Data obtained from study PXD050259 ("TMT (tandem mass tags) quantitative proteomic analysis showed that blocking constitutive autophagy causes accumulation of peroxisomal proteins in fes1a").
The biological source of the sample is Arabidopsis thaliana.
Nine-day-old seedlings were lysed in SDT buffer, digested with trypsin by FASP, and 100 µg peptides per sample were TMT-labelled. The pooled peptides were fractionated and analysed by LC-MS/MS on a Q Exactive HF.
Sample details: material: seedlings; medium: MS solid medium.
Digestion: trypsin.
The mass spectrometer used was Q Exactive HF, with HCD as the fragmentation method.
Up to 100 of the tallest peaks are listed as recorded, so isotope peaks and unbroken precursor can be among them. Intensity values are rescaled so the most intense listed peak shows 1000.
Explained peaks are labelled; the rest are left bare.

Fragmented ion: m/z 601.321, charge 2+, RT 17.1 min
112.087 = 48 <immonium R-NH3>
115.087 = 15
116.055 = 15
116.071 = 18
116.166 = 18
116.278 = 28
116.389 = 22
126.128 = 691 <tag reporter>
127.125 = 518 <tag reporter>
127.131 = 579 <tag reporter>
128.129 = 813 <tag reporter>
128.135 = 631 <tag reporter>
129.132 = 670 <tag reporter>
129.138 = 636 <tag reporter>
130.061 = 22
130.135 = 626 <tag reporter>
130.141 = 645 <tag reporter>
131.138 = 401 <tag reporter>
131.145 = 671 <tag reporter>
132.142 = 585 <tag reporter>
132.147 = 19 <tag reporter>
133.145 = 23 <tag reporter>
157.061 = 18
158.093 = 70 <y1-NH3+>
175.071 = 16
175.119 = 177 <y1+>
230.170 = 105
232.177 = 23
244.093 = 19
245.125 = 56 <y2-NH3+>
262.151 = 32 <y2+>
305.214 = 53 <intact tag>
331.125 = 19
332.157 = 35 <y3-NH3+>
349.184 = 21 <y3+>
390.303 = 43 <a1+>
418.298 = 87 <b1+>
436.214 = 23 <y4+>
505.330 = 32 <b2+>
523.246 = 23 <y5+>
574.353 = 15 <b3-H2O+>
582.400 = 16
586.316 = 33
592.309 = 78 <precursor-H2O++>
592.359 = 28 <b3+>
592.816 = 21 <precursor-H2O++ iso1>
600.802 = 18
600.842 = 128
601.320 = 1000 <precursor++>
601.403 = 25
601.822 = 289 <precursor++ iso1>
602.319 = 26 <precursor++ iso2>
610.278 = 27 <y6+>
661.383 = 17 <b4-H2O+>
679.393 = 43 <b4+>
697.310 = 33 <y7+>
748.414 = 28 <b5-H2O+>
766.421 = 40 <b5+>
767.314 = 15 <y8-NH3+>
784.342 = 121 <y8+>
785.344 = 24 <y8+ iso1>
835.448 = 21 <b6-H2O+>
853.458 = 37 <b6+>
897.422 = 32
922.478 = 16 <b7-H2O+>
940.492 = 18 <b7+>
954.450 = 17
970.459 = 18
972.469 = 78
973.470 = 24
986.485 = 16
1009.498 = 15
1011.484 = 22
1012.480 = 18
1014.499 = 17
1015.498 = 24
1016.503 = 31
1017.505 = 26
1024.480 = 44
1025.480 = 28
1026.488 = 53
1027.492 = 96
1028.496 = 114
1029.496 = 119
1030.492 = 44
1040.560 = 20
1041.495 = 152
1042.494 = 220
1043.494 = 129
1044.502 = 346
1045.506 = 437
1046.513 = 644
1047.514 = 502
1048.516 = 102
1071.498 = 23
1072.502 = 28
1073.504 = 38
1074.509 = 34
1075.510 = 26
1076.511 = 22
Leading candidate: [+304.2071]-LSSSSSSSR
Assignment confidence: 70%
Other possibilities: [+304.2071]-ISSSSSSSR (30%)